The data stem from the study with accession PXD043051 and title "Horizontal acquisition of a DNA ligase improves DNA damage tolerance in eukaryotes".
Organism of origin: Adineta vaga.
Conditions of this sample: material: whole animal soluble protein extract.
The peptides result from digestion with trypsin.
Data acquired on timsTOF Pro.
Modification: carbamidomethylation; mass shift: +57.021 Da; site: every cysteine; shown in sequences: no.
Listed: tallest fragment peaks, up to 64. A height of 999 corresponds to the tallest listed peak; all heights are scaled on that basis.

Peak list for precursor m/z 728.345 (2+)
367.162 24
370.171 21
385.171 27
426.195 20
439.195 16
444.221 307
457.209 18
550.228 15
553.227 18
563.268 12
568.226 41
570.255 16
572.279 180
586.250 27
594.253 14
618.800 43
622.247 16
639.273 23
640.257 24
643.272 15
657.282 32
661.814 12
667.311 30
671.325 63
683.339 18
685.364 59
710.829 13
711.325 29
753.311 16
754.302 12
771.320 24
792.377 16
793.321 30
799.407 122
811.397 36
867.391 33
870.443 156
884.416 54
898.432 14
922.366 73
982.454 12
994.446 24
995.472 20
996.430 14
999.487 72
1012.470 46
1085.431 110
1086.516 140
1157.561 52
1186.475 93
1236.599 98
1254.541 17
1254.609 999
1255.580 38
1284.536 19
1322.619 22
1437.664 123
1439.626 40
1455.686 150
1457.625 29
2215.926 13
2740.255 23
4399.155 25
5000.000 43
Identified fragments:
  370.17 b4
  385.17 PASE internal
  439.20 b5-H2O
  444.22 y4
  457.21 b5
  570.26 PASEAN internal
  572.28 y5
  586.25 b6
  618.80 y12-H2O++
  639.27 b7-H2O
  640.26 b7-NH3
  657.28 b7
  671.33 y13++
  685.36 y6
  753.31 b8-H2O
  754.30 b8-NH3
  771.32 b8
  799.41 y7
  867.39 b9-NH3
  870.44 y8
  884.42 b9
  982.45 y9-NH3
  999.49 y9
  1012.47 b10
  1086.52 y10
  1157.56 y11
  1236.60 y12-H2O
  1254.61 y12
  1455.69 parent
Top hit: NSPASEANIQPGDR
Assignment confidence: almost certain
Share of listed intensity explained: 72%; Bonds covered: 10 of 13; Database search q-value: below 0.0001; Order not shown by the fragments: P11-R14